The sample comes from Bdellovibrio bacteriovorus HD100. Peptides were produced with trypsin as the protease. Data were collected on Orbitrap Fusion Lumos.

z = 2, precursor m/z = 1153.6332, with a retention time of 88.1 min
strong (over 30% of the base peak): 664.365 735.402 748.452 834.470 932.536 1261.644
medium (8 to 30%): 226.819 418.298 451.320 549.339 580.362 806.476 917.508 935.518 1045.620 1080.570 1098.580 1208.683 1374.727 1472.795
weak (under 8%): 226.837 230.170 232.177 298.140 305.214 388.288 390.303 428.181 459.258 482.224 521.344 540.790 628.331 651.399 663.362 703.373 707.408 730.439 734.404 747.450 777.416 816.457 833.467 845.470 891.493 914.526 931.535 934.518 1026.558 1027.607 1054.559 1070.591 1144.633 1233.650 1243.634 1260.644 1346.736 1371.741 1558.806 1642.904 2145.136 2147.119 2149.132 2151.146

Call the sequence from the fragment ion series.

The precursor at m/z 1153.6332, charge 2+, has a neutral mass of 2305.252 Da.

We read the y series from the C-terminus, starting from water plus a proton (19.018):
y1 451.320: +432.302 = K(+304.21)
y2 580.362: +129.042 = E
y3 651.399: +71.037 = A
y4 748.452: +97.053 = P
y6 932.536: +184.084 = a gap (could be P + S, in either order)
y7 1045.620: +113.084 = L/I
y8 1208.683: +163.063 = Y
y9 1371.741: +163.058 = Y
y10 1472.795: +101.054 = T
y12 1642.904: +170.109 = a gap (could be A + V, or G + L/I, in either order)
What is left from the last y ion to MH+: 663.36 = a stretch that the mass alone does not identify

b series | from N-terminus | start H+ (1.007):
b1 418.298: +417.291 = L/I with the terminal +304.21
b2 549.339: +131.041 = M
b3 664.365: +115.026 = D
b4 735.402: +71.037 = A
b5 834.470: +99.068 = V
b6 935.518: +101.048 = T
b7 1098.580: +163.062 = Y
b8 1261.644: +163.064 = Y
b9 1374.727: +113.083 = L/I
b11 1558.806: +184.079 = a gap (could be P + S, in either order)

These steps get as far as (tmtpro)-LMDAVTYYL<184.079>PAEK(tmtpro), leaving the gaps open. Read L as L or I.

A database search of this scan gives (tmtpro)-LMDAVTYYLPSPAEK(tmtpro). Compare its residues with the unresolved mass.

184.079 = PS (calculated 184.085)
The whole peptide comes to 2305.253 Da, against 2305.252 measured.

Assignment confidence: 99%
Peaks accounted for:
298.140  int. PAE
305.214  cleaved tag
390.303  a1
418.298  b1
428.181  int. TYY
451.320  y1
482.224  int. PSPAE
521.344  a2
549.339  b2
580.362  y2
651.399  y3
664.365  b3
707.408  a4
730.439  y4-18
735.402  b4
748.452  y4
806.476  a5
816.457  b5-18
834.470  b5
914.526  y6-18
917.508  b6-18
932.536  y6
935.518  b6
1027.607  y7-18
1045.620  y7
1070.591  a7
1080.570  b7-18
1098.580  b7
1144.633  p-18^2+
1208.683  y8
1233.650  a8
1243.634  b8-18
1261.644  b8
1346.736  a9
1371.741  y9
1374.727  b9
1472.795  y10
1558.806  b11
1642.904  y12